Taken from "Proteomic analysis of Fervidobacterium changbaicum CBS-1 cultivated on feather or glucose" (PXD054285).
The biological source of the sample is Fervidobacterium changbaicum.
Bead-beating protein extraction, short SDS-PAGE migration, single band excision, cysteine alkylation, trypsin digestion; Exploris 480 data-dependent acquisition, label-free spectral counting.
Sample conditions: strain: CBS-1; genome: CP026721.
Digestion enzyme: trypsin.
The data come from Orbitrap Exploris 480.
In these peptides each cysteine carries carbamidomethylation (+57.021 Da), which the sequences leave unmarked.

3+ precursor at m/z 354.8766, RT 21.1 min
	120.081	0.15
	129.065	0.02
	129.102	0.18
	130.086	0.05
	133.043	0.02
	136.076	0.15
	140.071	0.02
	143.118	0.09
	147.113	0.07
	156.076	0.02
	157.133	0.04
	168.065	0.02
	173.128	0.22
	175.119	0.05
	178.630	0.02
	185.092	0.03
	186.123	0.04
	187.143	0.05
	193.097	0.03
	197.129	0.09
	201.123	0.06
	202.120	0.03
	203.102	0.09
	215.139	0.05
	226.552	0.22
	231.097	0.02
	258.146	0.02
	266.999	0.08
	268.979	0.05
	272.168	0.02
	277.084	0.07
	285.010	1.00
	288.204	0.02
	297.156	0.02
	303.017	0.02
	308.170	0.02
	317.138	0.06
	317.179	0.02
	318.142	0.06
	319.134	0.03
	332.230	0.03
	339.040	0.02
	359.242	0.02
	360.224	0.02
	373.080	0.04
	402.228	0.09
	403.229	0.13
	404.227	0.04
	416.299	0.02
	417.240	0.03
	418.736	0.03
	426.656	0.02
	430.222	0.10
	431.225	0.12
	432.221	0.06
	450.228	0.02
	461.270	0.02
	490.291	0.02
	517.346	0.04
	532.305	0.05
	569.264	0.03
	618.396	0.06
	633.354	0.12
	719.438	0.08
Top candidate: TEITTTLRK
Assignment confidence: probable, 90%
Alternatives: -
Error: -0.1 ppm
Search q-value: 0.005
Organism: Fervidobacterium changbaicum
Peptide ends: one end was not made by the enzyme
Peak assignments: y(1)-H2O (129.102); y(1)-NH3 (130.086); y(1) (147.113); a(2) (203.102); b(2) (231.097); y(6)²⁺ (360.224); y(3) (416.299); y(4) (517.346); y(5) (618.396); y(6) (719.438)